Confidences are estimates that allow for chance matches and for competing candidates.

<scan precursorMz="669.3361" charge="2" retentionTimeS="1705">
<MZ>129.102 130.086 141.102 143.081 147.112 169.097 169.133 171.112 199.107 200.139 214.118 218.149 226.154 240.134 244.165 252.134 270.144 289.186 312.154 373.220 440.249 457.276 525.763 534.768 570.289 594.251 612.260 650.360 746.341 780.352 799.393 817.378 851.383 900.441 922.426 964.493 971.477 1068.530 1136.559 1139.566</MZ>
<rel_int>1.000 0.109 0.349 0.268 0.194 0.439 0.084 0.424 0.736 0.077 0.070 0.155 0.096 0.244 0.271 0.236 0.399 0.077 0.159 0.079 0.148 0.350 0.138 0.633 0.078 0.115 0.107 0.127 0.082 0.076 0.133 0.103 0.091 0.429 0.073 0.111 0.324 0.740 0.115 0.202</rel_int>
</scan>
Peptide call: TPAPATN(-17.03)GSTPAAAK, probability 0.70
Measured neutral mass: 1336.658 Da
Interpreted peaks: 129.102 (y1-H2O); 1068.530 (y12); 199.107 (b2); 534.768 (y12^2+); 169.097 (internal PA); 900.441 (y10); 171.112 (a2); 270.144 (b3); 457.276 (y5); 141.102 (internal PA-CO); 971.477 (y11); 143.081 (internal AA); 240.134 (internal APA); 252.134 (b3-H2O); 1139.566 (y13); 147.112 (y1); 218.149 (y2); 440.249 (y5-NH3); 525.763 (y12-H2O^2+); 799.393 (y9); 130.086 (y1-NH3); 570.289 (y13^2+); 289.186 (y3); 200.139 (y2-H2O); 780.352 (b9); 214.118 (internal AAA)

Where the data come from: Organism: Marchantia polymorpha. The proteins underwent trypsin digestion. Data were collected with HCD fragmentation on Orbitrap Exploris 480.